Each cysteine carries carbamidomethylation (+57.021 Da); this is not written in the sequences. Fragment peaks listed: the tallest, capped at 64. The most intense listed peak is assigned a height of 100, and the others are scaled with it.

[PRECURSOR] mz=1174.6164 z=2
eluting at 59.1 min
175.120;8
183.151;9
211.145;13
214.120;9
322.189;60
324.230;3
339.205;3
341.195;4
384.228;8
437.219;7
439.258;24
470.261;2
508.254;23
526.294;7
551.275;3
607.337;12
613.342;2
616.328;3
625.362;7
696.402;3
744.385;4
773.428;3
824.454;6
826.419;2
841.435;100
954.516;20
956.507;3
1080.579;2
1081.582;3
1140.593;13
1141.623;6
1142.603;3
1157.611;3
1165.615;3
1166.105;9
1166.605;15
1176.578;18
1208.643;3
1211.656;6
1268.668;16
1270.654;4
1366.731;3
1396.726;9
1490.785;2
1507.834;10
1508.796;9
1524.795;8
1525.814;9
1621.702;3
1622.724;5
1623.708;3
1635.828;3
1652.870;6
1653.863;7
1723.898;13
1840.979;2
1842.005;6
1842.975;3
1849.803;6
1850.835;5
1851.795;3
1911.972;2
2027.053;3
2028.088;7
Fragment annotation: y1 (175.120) | a2 (183.151) | b2 (211.145) | y2 (322.189) | b3 (324.230) | y3 (437.219) | b4 (439.258) | y4 (508.254) | b5 (526.294) | b6-H2O (607.337) | b6 (625.362) | b7 (696.402) | y6 (744.385) | b8 (824.454) | y7 (841.435) | y8 (954.516) | b18²⁺ (956.507) | b10 (1080.579) | b10 M+1 (1081.582) | y9 (1140.593) | p-H2O²⁺ (1165.615) | p-NH3²⁺ (1166.105) | p-NH3²⁺ M+1 (1166.605) | b12 (1208.643) | y10 (1211.656) | y11 (1268.668) | y12 (1396.726) | b14-NH3 (1490.785) | y13 (1524.795) | y14-NH3 (1635.828) | y14 (1652.870) | y14 M+1 (1653.863) | y15 (1723.898) | b17 (1840.979) | b19 (2027.053)
Leading candidate: PLLDSVAQQQGAWLPHVADFR [99%]
PTMs: none; Calculated mass: 2347.2073 Da; Precursor mass error: +4.7 ppm; Cleavages seen: 18 of 20; Protein's organism: Homo sapiens; Order taken from the database: P1-L2, H16-V17

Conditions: Sampled organism(s): Homo sapiens. The proteins were cleaved with trypsin. Fragmentation technique: HCD.